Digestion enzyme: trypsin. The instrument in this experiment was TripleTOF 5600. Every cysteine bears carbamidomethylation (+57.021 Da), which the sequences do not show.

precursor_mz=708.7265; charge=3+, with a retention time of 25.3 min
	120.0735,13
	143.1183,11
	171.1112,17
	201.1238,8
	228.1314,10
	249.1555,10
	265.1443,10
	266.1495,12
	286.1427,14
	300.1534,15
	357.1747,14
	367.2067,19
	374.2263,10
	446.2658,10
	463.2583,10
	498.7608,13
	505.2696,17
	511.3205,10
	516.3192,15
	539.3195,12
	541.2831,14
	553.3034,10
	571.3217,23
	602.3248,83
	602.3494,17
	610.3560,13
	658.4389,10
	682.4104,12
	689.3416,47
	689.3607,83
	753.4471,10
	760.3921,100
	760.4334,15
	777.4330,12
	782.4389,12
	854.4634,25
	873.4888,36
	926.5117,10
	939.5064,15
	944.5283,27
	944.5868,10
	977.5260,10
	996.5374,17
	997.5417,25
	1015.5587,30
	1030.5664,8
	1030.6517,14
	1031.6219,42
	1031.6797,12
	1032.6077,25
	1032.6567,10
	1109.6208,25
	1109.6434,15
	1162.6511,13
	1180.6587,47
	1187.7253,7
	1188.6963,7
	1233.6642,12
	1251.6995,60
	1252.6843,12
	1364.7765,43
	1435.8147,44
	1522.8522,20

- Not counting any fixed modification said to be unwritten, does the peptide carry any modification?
  No modification to report.

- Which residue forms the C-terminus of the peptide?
  R, that is, arginine.

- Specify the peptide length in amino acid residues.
  23 amino acid residues.

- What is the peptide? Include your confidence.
  AVGELTPSVAALAALASPGSVSR
Probability: 0.99
Could also be: none close

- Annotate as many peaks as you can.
  a2: 143.1183
b2: 171.1112
b3: 228.1314
internal GEL: 300.1534
b4: 357.1747
y5: 505.2696
internal PSVAAL: 539.3195
b6-18: 553.3034
y6: 602.3248
y7: 689.3607
y8: 760.3921
y17^2: 777.4330
b9: 854.4634
y9: 873.4888
y10-18: 926.5117
y10: 944.5283
y21^2: 977.5260
b11: 996.5374
y11-18: 997.5417
y11: 1015.5587
b12: 1109.6208
b13-18: 1162.6511
b13: 1180.6587
b14-18: 1233.6642
b14: 1251.6995
y14-18: 1252.6843
b15: 1364.7765
b16: 1435.8147
b17: 1522.8522